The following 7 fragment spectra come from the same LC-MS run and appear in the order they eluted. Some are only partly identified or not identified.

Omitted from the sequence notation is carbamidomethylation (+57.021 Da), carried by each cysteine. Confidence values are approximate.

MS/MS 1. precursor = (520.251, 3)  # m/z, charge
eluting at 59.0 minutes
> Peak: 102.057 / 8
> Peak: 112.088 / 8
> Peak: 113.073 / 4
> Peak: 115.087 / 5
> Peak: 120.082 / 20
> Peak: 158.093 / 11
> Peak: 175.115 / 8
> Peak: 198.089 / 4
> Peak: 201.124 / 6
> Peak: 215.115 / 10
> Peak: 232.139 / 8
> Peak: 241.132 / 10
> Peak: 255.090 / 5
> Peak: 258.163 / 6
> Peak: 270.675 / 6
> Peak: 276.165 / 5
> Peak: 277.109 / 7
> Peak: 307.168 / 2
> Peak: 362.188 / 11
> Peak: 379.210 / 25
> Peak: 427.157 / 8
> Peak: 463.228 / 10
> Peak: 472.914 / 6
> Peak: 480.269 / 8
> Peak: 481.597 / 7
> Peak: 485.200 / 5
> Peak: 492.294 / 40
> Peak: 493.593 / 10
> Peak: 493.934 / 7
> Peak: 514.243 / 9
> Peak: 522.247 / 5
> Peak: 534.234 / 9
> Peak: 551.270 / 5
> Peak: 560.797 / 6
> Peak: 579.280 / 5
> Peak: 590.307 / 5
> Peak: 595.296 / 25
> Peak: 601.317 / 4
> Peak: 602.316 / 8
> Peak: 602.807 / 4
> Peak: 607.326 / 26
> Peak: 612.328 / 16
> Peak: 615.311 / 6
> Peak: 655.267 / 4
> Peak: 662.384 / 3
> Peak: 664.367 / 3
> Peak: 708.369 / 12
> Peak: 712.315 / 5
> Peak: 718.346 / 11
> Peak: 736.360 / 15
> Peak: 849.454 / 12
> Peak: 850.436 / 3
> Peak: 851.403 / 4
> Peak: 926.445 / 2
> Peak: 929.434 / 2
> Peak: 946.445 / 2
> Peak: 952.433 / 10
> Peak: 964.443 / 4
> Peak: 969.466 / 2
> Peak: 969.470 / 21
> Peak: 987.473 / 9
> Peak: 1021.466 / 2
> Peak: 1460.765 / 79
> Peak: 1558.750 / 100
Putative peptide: TRT(ph)RDLEDLFGR
Reliability: very high, 98%
Mods: phosphorylation on T3; Matched intensity: 58%; Measured neutral mass: 1557.731 Da; Stretches of unproven order: T1-R2, R4-D5, G11-R12
Annotated peaks:
1558.750: p
492.294: y(4)
607.326: y(5)
379.210: y(3)
969.470: b(8)-H3PO4
120.082: imm F
612.328: b(5)-H3PO4
736.360: y(6)
849.454: y(7)
362.188: y(3)-NH3
158.093: y(1)-NH3
718.346: y(6)-H2O
952.433: b(7)
241.132: b(2)-NH3
215.115: y(2)-NH3
514.243: p-H2O 3+
534.234: b(8) 2+
102.057: imm E
112.088: imm R-NH3
232.139: y(2)
602.316: y(10)-H3PO4 2+
258.163: b(2)
560.797: y(9) 2+
615.311: b(10)-H3PO4 2+
590.307: y(5)-NH3

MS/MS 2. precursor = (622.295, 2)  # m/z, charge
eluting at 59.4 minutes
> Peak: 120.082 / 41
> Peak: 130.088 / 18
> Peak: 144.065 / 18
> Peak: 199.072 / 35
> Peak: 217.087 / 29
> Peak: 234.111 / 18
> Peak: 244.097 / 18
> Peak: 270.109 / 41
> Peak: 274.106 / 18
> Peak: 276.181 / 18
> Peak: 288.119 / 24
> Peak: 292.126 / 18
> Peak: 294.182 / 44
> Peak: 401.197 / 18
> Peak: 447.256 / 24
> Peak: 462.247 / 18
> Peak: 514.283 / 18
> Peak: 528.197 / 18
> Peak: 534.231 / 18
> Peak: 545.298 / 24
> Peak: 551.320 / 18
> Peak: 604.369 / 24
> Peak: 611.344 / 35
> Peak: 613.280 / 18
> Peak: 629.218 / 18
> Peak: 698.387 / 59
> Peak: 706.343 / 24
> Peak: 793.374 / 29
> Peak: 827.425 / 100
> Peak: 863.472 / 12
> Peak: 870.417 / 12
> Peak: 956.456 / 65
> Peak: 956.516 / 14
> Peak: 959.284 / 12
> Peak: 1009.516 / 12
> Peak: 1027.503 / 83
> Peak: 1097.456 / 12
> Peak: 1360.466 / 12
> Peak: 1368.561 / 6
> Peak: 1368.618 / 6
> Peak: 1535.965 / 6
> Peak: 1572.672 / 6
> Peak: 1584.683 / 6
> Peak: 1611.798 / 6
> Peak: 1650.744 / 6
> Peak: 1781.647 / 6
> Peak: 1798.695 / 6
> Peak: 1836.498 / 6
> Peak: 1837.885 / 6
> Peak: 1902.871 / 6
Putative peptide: DTAEESGFLFK
Reliability: very high, 99%
Mods: none; Matched intensity: 56%; Measured neutral mass: 1242.575 Da; Stretches of unproven order: D1-T2, G7-L9
Annotated peaks:
827.425: y(7)
1027.503: y(9)
956.456: y(8)
698.387: y(6)
294.182: y(2)
120.082: imm F
270.109: b(3)-H2O
199.072: b(2)-H2O
611.344: y(5)
288.119: b(3)
613.280: p-H2O 2+
130.088: y(1)-NH3
292.126: internal SGF
528.197: b(5)-H2O
1009.516: y(9)-H2O
1097.456: b(10)

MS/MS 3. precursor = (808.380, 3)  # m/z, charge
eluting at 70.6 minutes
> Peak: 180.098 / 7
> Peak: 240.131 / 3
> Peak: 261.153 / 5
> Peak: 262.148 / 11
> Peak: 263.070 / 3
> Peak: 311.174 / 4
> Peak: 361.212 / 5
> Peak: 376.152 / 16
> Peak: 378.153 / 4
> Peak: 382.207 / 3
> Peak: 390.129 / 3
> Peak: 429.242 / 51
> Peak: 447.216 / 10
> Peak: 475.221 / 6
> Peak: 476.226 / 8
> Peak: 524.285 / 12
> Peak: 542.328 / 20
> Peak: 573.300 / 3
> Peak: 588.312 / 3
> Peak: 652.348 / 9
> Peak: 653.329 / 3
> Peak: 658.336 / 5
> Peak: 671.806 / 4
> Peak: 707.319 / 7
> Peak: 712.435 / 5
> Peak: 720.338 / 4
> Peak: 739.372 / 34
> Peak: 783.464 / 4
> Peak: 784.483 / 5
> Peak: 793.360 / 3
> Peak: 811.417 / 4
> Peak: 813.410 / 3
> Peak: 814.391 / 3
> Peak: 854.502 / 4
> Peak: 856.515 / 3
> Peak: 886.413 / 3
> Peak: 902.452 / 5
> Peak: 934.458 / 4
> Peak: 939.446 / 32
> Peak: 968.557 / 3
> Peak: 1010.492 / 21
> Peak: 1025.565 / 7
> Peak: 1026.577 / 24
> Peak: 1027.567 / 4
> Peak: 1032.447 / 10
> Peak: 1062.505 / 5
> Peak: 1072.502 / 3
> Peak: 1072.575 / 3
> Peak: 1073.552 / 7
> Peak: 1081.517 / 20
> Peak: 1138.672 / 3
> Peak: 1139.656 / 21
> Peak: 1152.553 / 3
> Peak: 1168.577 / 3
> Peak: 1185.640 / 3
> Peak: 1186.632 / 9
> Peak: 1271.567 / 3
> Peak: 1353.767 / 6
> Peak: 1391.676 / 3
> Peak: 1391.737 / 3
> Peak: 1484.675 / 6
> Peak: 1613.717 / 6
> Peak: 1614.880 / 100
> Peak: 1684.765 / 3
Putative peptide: LTSES(ph)PTHVPAAAAAEASQYVSR
Reliability: moderate, 75%
Not ruled out: LTS(ph)ESPTHVPAAAAAEASQYVSR (very low, 10%); LTSESPT(ph)HVPAAAAAEASQYVSR (very low, 5%); LT(ph)SESPTHVPAAAAAEASQYVSR (very low, 5%)
The doubt is over which residue is modified.
Measured neutral mass: 2422.118 Da
Annotated peaks under the best match:
739.372: y(6)
939.446: y(8)
1010.492: y(9)
1081.517: y(10)
524.285: y(4)
262.148: y(2)
1032.447: b(9)
652.348: y(5)
707.319: b(14) 2+
1613.717: b(16)
1484.675: b(15)
361.212: y(3)
658.336: b(14)-H3PO4 2+
934.458: b(9)-H3PO4
671.806: b(13) 2+
1072.502: b(21)-H2O 2+
1684.765: b(17)
1152.553: y(11)
1391.676: y(14)
1271.567: b(12)
886.413: b(18) 2+
382.207: internal PAAAA
Likely also present: LM(ox)DVLGNAAAVLPANK (2+), giving b(3) 376.152, y(4) 429.242, b(4) 475.221, y(5) 542.328, y(7) 712.435, y(9) 854.502, y(10) 968.557, y(11) 1025.565

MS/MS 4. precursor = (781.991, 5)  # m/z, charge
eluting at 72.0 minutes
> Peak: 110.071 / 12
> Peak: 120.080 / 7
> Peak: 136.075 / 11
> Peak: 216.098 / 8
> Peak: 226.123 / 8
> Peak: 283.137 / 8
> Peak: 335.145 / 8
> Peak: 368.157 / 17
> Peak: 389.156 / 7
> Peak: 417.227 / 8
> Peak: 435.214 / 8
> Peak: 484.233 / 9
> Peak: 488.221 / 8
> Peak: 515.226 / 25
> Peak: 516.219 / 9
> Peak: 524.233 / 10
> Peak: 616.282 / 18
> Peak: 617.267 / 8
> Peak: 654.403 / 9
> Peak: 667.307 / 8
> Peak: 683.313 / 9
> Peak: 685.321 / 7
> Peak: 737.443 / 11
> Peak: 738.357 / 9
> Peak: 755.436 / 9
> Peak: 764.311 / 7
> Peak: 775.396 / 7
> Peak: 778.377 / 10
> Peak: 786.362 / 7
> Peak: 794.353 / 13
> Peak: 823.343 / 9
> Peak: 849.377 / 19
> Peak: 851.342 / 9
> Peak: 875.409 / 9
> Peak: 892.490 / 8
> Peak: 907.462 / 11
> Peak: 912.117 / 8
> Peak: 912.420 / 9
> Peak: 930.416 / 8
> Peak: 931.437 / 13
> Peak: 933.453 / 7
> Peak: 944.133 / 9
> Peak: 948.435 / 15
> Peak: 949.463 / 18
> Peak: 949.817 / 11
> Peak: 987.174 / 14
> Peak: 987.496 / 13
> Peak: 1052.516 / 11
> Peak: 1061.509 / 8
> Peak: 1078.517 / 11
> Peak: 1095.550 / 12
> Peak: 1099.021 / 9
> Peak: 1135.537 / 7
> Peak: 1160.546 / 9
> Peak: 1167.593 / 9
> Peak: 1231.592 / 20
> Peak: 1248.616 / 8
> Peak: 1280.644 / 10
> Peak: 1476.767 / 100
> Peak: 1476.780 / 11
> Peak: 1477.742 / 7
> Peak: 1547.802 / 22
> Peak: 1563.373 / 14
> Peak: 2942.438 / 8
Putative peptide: EAANFTSQVIIM(ox)NHPGQIGNGYAPVLDCHTSHIAVK
Reliability: high, 90%
Mods: oxidation on M12; Matched intensity: 49%; Measured neutral mass: 3904.919 Da; Stretches of unproven order: E1-Q8, I11-H14, P15-Y22, P24-V25, L26-D27, S31-K36
Annotated peaks:
1476.767: y(13)
515.226: b(5)-H2O
1547.802: y(14)
849.377: b(8)
616.282: b(6)-H2O
368.157: b(4)-H2O
948.435: b(9)
110.071: imm H
136.075: imm Y
737.443: y(7)-H2O
1052.516: y(9)
778.377: p-H2O 5+
1280.644: y(11)
755.436: y(7)
654.403: y(6)
1167.593: y(22) 2+
516.219: b(5)-NH3
617.267: b(6)-NH3
892.490: y(8)
930.416: b(9)-H2O
216.098: internal SQ
488.221: internal VLDC
1061.509: b(10)
120.080: imm F

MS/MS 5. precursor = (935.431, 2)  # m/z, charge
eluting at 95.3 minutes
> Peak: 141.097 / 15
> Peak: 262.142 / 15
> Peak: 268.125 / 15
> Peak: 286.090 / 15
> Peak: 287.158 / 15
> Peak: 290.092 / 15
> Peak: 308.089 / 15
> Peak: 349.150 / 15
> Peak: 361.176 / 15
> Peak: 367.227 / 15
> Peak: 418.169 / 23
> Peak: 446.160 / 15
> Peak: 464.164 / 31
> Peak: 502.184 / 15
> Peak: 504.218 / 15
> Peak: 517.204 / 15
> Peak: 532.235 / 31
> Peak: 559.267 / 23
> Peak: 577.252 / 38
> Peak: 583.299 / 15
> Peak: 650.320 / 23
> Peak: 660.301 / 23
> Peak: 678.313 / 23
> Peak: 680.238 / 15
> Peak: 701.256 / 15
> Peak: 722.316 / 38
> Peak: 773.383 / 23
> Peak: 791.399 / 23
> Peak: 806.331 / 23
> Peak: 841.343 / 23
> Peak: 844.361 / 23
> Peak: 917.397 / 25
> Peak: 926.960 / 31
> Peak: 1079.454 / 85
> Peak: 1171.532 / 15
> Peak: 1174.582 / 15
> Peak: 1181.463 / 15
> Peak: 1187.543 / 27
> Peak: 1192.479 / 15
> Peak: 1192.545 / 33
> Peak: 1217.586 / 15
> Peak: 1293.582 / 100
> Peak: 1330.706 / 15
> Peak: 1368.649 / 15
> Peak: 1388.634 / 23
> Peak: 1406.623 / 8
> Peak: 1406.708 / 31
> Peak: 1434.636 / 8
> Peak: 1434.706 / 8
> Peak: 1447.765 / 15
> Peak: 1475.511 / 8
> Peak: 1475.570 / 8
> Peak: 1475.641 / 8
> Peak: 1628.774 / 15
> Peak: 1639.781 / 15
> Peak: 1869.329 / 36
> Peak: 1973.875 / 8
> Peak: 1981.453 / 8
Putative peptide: DGSGFITIDELSQACEK
Reliability: high, 90%
Mods: only the fixed ones; Matched intensity: 39%; Measured neutral mass: 1868.847 Da; Stretches of unproven order: D1-F5, D9-L11, S12-K17
Annotated peaks:
1293.582: y(11)
1079.454: y(9)
577.252: b(6)
722.316: y(6)
1192.545: y(10)
1406.708: y(12)
418.169: y(3)-H2O
660.301: b(7)-H2O
678.313: b(7)
773.383: b(8)-H2O
791.399: b(8)
349.150: internal GSGF
446.160: b(5)-H2O
1217.586: b(12)-H2O

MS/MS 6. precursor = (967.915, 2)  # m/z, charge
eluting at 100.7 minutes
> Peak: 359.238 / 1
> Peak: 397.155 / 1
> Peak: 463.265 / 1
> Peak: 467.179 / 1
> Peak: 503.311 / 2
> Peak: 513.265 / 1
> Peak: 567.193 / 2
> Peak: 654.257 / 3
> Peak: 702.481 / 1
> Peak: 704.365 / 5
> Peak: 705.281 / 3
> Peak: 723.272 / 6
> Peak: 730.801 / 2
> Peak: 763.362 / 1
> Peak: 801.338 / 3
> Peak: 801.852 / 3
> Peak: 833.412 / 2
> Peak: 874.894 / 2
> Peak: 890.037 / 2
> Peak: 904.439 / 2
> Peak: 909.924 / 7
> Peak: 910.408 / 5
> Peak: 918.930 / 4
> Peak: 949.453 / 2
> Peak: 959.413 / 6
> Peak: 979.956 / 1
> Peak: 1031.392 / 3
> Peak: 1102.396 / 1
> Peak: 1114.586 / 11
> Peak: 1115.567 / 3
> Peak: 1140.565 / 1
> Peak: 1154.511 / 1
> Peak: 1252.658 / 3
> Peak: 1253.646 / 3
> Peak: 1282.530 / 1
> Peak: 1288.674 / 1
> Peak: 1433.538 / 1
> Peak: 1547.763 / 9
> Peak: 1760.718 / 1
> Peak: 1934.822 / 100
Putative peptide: DAQDHSS(ph)PLAESNGSLAR
Reliability: high, 95%
Mods: phosphorylation on S7; Matched intensity: 72%; Measured neutral mass: 1933.815 Da; Stretches of unproven order: Q3-S6, P8-L9, S12-S15, L16-A17
Annotated peaks:
1934.822: p
1114.586: y(11)
723.272: b(7)-H3PO4
959.413: p-NH3 2+
704.365: y(7)
910.408: y(17) 2+
918.930: p-H3PO4 2+
801.852: y(15)-H2O 2+
1031.392: b(9)
654.257: b(6)
904.439: y(9)
833.412: y(8)
874.894: y(16) 2+
359.238: y(3)
1760.718: b(17)

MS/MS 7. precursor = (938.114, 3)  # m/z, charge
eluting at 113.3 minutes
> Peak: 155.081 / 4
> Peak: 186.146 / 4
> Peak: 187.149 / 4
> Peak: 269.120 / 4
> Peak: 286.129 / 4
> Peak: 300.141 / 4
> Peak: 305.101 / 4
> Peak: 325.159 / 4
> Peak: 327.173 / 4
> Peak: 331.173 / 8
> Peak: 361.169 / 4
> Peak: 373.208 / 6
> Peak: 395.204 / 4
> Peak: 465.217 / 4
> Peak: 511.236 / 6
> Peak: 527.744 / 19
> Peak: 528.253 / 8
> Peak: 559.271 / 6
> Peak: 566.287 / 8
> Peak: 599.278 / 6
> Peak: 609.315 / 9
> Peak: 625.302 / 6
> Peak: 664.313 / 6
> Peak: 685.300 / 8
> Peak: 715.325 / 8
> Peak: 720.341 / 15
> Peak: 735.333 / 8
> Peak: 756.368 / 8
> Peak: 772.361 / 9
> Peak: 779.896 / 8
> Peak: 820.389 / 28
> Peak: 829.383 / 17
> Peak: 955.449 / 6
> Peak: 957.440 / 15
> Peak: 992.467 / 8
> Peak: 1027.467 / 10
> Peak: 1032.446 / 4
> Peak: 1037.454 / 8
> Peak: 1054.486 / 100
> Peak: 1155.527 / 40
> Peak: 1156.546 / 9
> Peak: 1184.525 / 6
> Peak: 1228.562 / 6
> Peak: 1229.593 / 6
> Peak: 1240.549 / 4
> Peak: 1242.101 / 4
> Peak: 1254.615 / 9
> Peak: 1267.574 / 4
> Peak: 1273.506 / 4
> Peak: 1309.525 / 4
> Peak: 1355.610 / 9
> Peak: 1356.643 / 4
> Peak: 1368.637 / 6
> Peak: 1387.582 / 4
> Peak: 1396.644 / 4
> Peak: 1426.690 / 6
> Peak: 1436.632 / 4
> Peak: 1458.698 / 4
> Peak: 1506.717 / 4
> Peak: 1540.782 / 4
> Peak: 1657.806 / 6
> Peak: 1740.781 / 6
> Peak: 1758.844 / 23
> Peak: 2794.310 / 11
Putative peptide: ATGTPGVGAQDGATTTATVTPGAGGPGNGQDK
Reliability: high, 90%
Mods: none; Matched intensity: 51%; Measured neutral mass: 2811.320 Da; Stretches of unproven order: A1-D11, G12-T16, A17-T18, G22-A23, P26-K32
Annotated peaks:
1054.486: y(12)
1155.527: y(13)
1758.844: b(20)
527.744: y(12) 2+
829.383: y(9)
957.440: y(11)
772.361: y(8)
1254.615: y(14)
715.325: y(7)
566.287: b(7)-H2O
1037.454: y(12)-NH3
1657.806: b(19)
373.208: internal TATV
955.449: b(11)
1368.637: b(16)-H2O
1426.690: y(16)
1267.574: b(15)-H2O
155.081: b(2)-H2O

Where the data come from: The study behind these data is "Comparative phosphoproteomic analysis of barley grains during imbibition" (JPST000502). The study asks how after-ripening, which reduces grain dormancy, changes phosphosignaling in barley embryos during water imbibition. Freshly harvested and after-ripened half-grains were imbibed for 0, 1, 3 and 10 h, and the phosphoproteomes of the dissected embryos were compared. Sample conditions: organism: Hordeum vulgare; strain: Golden Promise; material: embryo; extract: phosphopeptide enrichment (HAMMOC, titania). Digestion: trypsin. Tandem mass spectra were obtained on TripleTOF 5600.